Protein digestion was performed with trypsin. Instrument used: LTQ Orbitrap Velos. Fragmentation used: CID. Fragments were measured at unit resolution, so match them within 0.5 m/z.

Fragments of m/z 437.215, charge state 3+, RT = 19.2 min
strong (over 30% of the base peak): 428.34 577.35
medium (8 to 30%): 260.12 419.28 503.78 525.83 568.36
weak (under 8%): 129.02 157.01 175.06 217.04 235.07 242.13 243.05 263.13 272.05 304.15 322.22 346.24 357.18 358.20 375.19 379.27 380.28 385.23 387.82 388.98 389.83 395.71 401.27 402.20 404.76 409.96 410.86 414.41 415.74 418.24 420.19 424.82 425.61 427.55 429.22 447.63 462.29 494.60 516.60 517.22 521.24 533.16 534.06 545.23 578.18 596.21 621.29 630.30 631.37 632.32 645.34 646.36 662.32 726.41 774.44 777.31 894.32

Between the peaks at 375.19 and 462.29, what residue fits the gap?
Measured gap 87.10 versus residue mass 87.03: a match to serine (S).

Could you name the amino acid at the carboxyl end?
Lysine [K].

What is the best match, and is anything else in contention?
GVM(ox)TDKEASDLK (99%)

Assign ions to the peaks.
157.01 → b2
242.13 → y2-18
243.05 → y2-17
260.12 → y2
375.19 → y3
395.71 → y7^2
424.82 → b8^2
462.29 → y4
503.78 → y9^2
525.83 → b10^2
533.16 → y5
534.06 → y5+i
568.36 → y10-18^2
577.35 → y10^2

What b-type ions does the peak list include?
b2, b8 and b10.

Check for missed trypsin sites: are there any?
1: after K6.

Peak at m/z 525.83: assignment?
The peak at m/z 525.83 comes from b10^2, that is, the first 10 residues (GVMTDKEASD), charge 2+.

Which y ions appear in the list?
y2, y3, y4, y5, y7, y9 and y10.